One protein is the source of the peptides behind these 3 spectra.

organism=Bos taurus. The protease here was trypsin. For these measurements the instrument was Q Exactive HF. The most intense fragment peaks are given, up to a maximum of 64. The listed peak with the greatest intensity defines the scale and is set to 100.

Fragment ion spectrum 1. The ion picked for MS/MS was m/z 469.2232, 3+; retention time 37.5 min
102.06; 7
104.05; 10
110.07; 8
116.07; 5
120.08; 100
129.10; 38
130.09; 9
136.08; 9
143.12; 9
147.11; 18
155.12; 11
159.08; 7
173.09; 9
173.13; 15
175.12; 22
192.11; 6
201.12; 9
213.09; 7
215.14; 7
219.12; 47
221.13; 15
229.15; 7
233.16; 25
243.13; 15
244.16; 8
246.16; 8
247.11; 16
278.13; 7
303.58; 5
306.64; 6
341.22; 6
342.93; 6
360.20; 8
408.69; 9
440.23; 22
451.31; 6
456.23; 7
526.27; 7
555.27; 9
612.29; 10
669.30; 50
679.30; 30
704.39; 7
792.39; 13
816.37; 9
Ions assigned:
  120.08 immonium F
  669.30 y7
  219.12 a2
  175.12 y1
  440.23 y4
  247.11 b2
  243.13 internal LE
  612.29 y6
  104.05 immonium M
  555.27 y5
  816.37 y8
  408.69 y8^2+
  360.20 b3
  110.07 immonium H
  246.16 y2
  278.13 y5^2+
  215.14 internal LE-28
  102.06 immonium E
  306.64 y6^2+
  192.11 y3^2+
Assignment: M(ox)VLETFGGDGHAR (high, 99%)

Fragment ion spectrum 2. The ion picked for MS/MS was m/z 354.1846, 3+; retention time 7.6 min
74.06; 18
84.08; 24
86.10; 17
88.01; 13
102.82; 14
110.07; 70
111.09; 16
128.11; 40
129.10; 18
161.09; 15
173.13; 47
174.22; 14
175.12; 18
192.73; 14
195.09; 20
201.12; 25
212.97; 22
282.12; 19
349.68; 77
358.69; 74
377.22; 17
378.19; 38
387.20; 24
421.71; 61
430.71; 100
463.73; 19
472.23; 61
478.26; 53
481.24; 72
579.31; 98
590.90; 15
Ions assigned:
  430.71 y8^2+
  579.31 y5
  349.68 y6-18^2+
  358.69 y6^2+
  481.24 y9^2+
  110.07 immonium H
  421.71 y8-18^2+
  472.23 y9-18^2+
  478.26 y4
  173.13 a2
  378.19 y7-18^2+
  201.12 b2
  387.20 y7^2+
  195.09 internal GH
  282.12 internal SGH
  74.06 immonium T
  175.12 y1
  377.22 y3
Assignment: VTSGHTTTTR (high, 99%)

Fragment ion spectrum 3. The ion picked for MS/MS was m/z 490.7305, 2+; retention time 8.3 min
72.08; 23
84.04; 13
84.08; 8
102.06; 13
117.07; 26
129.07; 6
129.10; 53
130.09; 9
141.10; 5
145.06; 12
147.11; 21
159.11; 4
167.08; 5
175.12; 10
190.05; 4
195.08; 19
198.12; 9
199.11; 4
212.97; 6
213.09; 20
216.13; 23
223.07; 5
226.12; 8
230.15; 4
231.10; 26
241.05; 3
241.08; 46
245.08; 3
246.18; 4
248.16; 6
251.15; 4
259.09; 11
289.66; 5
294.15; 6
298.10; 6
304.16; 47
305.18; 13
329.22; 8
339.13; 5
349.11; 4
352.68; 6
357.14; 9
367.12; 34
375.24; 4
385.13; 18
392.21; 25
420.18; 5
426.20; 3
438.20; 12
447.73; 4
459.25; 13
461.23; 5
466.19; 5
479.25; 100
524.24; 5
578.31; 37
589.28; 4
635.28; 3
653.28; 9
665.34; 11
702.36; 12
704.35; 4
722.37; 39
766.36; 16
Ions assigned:
  479.25 y5
  129.10 y1-18
  241.08 b2-18
  722.37 y8
  578.31 y6
  231.10 a2
  117.07 internal GS-28
  392.21 y4
  72.08 immonium V
  147.11 y1
  385.13 b4-18
  102.06 a1
  84.04 immonium E-18
  305.18 y3
  145.06 internal GS
  665.34 y7
  259.09 b2
  130.09 y1-17
  84.08 immonium K-17
  248.16 y2
  352.68 y8-18^2+
  298.10 b3-18
  461.23 y5-18
  289.66 y6^2+
  704.35 y8-18
  230.15 y2-18
Assignment: EEGSVSSGTK (high, 99%)

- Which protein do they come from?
  Fibrinogen alpha chain (FGA, P02672).

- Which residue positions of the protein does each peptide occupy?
  MVLETFGGDGHAR (262-274), EEGSVSSGTK (410-419), VTSGHTTTTR (443-452).

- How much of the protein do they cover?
  33 of 615 residues, which is 5%.